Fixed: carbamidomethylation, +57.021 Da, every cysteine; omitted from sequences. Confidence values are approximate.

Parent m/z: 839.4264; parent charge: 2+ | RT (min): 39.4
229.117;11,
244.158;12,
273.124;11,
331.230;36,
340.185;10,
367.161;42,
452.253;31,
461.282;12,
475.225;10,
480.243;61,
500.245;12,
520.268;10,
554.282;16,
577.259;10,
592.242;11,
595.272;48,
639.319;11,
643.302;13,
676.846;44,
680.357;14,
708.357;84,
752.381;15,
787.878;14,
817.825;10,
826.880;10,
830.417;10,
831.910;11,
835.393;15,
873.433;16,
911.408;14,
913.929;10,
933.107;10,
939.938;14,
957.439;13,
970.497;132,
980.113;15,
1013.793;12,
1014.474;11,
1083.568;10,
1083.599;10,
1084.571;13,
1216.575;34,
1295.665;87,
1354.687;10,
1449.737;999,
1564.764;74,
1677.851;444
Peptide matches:
1. IDPGPDLPEHFEALK, probability 99%
Modifications: none
Formula: C77H116N18O24
Precursor mass error: -1.6 ppm
Bonds covered: 9 of 14
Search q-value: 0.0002
Neutral mass: 1676.838 Da
Termini: one end was not made by the enzyme
Residues the ladder does not order: E9-E12, A13-K15
Identified fragments: 331.230 is y3 | 873.433 is y7 | 970.497 is y8 | 1083.568 is y9 | 1295.665 is y11 | 676.846 is y12 2+ | 1449.737 is y13 | 1564.764 is y14 | 229.117 is b2 | 480.243 is b5 | 595.272 is b6 | 708.357 is b7 | 577.259 is b6-H2O | 452.253 is a5 | 680.357 is a7 | 830.417 is p-H2O 2+ | 1677.851 is p | 340.185 is LPE internal | 367.161 is DPGP internal | 1084.571 is y9 isotope

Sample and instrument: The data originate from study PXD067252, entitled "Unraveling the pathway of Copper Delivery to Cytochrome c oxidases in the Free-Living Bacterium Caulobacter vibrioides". The sample was taken from Caulobacter vibrioides NA1000. Conditions of this sample: strain: NA1000; material: whole cells. For digestion, trypsin was used. MS/MS acquired on timsTOF Pro.